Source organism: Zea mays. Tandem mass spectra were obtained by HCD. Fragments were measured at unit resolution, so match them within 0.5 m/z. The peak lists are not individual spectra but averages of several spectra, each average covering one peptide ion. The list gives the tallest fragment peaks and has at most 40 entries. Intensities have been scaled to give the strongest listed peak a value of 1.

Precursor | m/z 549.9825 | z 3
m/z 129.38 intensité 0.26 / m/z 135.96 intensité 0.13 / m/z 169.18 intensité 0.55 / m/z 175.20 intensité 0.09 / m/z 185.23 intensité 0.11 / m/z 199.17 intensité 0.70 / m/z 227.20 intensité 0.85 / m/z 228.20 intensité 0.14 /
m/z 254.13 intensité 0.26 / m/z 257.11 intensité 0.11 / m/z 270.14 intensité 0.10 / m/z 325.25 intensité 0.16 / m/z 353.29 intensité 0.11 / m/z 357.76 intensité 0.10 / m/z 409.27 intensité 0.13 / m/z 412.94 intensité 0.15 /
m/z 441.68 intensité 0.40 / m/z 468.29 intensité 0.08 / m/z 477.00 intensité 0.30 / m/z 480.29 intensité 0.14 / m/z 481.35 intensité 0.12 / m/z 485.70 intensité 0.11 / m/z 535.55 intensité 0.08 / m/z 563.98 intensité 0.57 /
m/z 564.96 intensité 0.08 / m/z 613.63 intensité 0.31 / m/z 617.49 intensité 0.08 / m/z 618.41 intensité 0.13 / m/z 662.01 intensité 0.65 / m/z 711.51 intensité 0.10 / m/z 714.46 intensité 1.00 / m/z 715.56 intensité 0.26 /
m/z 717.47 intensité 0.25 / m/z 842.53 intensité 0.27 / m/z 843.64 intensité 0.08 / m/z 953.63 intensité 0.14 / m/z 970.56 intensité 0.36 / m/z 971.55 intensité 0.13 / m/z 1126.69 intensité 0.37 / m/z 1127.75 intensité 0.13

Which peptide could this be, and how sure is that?
LLVPVGVQQPHAYAR
Assignment confidence: firm, 99%

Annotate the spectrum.
* 175.20 = y1
* 199.17 = a2
* 227.20 = b2
* 357.76 = y6(2+)
* 409.27 = y3
* 441.68 = y12(3+)
* 480.29 = y4
* 485.70 = y8(2+)
* 535.55 = y9(2+)
* 563.98 = y10(2+)
* 613.63 = y11(2+)
* 617.49 = y5
* 662.01 = y12(2+)
* 711.51 = y13(2+)
* 714.46 = y6
* 715.56 = y6 iso1
* 842.53 = y7
* 843.64 = y7 iso1
* 970.56 = y8
* 971.55 = y8 iso1
* 1126.69 = y10
* 1127.75 = y10 iso1

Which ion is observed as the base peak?
The identity of the m/z 714.46 peak is y6: the last 6 residues (PHAYAR), charge 1+.